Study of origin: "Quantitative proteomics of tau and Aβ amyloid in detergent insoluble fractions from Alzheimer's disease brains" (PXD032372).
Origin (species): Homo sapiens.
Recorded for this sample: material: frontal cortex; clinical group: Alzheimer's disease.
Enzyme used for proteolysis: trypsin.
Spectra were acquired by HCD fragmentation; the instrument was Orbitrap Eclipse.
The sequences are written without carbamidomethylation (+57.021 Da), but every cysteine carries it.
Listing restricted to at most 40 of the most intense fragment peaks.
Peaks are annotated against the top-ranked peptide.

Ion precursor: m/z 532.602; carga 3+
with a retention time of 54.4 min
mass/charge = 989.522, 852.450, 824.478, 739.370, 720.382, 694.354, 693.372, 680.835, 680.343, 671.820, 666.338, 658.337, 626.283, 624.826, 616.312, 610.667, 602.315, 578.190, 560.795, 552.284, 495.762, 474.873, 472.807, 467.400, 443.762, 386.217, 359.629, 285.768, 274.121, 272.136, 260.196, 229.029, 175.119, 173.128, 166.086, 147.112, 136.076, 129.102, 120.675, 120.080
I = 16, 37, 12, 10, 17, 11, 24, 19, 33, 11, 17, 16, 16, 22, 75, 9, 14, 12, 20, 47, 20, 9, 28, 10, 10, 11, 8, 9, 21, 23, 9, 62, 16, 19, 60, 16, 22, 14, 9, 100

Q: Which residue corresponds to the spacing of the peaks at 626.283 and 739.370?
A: Observed difference: 113.087. Matching residue: leucine or isoleucine (L/I). Residue mass: 113.084.

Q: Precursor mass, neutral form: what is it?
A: That works out to 1594.784 Da: (m/z − 1.00728) × 3.

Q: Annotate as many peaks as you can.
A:
166.09,y1 +F
272.14,b2 +RD
626.28,b5 +PQE
739.37,b6 +L
852.45,b7 +L
989.52,b8 +H
552.28,b9²⁺ +N
616.31,b10²⁺ +Q
680.34,b11²⁺ +Q
671.82,b11-NH3²⁺
120.08,immonium F

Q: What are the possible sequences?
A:
1. RDPQELLHNQQAF: near certain, 99%

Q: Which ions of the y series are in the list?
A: y1.